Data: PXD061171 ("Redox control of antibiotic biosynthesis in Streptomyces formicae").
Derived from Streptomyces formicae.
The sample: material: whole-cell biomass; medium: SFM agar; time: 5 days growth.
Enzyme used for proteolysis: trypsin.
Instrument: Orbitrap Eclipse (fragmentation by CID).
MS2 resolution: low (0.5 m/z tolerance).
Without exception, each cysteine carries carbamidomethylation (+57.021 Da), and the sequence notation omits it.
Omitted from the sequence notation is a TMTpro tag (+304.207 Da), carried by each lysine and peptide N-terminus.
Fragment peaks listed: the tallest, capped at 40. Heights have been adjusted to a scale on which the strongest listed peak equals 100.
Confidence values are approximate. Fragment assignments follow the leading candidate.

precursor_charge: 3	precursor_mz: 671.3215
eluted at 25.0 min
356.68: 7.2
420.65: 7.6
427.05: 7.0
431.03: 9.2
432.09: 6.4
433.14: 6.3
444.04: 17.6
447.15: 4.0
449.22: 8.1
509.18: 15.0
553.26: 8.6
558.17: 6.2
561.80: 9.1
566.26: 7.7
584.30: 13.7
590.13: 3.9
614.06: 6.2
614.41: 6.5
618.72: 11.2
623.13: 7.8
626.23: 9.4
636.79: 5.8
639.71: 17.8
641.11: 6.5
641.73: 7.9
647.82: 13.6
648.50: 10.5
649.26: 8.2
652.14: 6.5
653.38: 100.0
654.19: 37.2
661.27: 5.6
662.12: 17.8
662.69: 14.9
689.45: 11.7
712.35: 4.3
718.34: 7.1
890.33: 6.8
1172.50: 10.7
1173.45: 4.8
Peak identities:
y7 661.27
y8 +G 718.34
y10 +GD 890.33
y12++ +PQ 558.17
y13 +G 1172.50
b2 +AA 447.15
b3 +H 584.30
b4 +Q 712.35
b4++ 356.68
b5++ +Q 420.65
b6++ +G 449.22
b8++ +PQ 561.80
b10++ +GD 647.82
b3-H2O 566.26
y13 M+1 1173.45
Best hit: AAHQQGPQGDGGGEGGER
How sure: secure, 99%
Competing matches: n/a
Mods: only the fixed ones | Molecular formula: C74[13C]7H127N27[15N]2O31 | Bond coverage: 8 of 17 | From protein: Antibiotic biosynthesis monooxygenase (KY5_2409, A0A291Q7H1)